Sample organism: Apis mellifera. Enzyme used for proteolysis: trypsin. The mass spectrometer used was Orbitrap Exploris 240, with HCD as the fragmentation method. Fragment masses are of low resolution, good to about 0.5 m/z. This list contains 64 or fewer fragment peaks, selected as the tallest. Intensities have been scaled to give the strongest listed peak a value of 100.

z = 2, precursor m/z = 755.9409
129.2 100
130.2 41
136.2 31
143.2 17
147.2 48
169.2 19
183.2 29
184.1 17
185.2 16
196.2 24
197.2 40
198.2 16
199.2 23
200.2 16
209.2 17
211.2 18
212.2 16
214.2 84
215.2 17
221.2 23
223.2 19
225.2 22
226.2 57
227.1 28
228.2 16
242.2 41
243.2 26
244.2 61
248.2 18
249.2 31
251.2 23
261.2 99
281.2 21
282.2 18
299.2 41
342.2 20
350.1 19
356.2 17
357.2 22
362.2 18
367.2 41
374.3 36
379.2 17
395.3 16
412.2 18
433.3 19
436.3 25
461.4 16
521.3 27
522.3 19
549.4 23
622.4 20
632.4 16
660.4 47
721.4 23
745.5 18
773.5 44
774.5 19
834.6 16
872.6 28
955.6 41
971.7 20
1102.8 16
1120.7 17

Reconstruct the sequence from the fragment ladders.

Precursor: m/z 755.9409; charge: 2+; neutral mass: 1509.867 Da.

Stepping through the y ions from the C-terminus, beginning from water plus a proton (19.018):
y1 147.2: +128.2 = K/Q
y2 261.2: +114.0 = N
y3 374.3: +113.1 = L/I
y4 521.3: +147.0 = F
y5 622.4: +101.1 = T
y6 721.4: +99.0 = V
y7 834.6: +113.2 = L/I
y8 971.7: +137.1 = H
Last y ion to MH+: 539.2 = residues not identified by this step

b series read N-terminus first; origin at a proton (1.007):
b2 242.2: +241.2 = a gap (could be K/Q + L/I, in either order)
b3 299.2: +57.0 = G
b4 412.2: +113.0 = L/I

Between the cleavages of b 412.2 and y 971.7, by the precursor mass: 128.0 = K/Q

So far the sequence reads [241.2]GL(K/Q)HLVTFLN(K/Q), with masses in place of the unread parts. Leu and Ile weigh the same, so both are written L.

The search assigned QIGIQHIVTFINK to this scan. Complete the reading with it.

241.2: QI, 241.143 by calculation
Peptide mass: 1509.867 Da (calculated).

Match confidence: 0.99
Assignments: 129.2 [y1-H2O]; 147.2 [y1]; 214.2 [a2]; 225.2 [b2-NH3]; 242.2 [b2]; 244.2 [y2-NH3]; 261.2 [y2]; 281.2 [b3-H2O]; 299.2 [b3]; 356.2 [y3-H2O]; 374.3 [y3]; 395.3 [b4-NH3]; 412.2 [b4]; 521.3 [y4]; 622.4 [y5]; 660.4 [b6-NH3]; 721.4 [y6]; 834.6 [y7]; 872.6 [b8-NH3]; 971.7 [y8]; 1120.7 [b10-NH3]